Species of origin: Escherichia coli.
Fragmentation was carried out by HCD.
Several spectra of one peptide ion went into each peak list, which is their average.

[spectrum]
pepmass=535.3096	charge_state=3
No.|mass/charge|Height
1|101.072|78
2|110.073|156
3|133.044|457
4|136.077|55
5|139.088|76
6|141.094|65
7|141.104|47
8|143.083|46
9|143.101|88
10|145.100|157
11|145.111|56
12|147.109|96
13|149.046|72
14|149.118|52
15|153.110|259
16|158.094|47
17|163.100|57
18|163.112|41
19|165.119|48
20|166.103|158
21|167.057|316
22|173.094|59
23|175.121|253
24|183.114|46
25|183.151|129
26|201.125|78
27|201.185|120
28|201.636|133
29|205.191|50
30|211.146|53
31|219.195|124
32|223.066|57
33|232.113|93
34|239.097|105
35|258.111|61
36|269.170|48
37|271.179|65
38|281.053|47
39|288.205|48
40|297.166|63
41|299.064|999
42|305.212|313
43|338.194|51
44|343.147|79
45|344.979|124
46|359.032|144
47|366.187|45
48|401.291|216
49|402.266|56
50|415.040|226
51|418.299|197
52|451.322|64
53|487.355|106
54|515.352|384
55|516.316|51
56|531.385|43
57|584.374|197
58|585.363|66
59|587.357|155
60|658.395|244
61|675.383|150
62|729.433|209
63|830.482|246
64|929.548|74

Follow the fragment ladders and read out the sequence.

Precursor m/z 535.3096, charge 3+, neutral mass 1602.907 Da.

The y ions, taken from the C-terminus, build up from water plus a proton (19.018):
y1 175.121: +156.103 = R
y2 288.205: +113.084 = L/I
y3 401.291: +113.086 = L/I
y4 516.316: +115.025 = D
y5 587.357: +71.041 = A
y6 658.395: +71.038 = A
y7 729.433: +71.038 = A
y8 830.482: +101.049 = T
y9 929.548: +99.066 = V
End of the y ladder to MH+: 674.37 = an unassigned stretch

b ladder (N-terminus first), start = proton (1.007):
b1 402.266: +401.259 = P with the terminal +304.21
b2 515.352: +113.086 = L/I
b? 675.383: +160.031 = possibly C + G (order not shown)

Putting the steps together: [+304.2054]-PL<gap 160.031>VTAAADLLR. This is not a full sequence. Mass does not tell L from I, so L stands for either.

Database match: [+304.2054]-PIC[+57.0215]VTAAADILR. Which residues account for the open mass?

160.031 = C[+57.0215] (calculated 160.031)
Total: 1602.907 Da calculated, 1602.907 Da from the precursor.

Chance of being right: 0.99
Peak identities: C(cam) immonium at 133.04; y1-NH3 at 158.09; y1 at 175.12; int AAD at 258.11; y2-NH3 at 271.18; y2 at 288.21; whole tag at 305.21; y3 at 401.29; b1 at 402.27; a2 at 487.36; b2 at 515.35; y4 at 516.32; y5 at 587.36; y6 at 658.40; b3 at 675.38; y7 at 729.43; y8 at 830.48; y9 at 929.55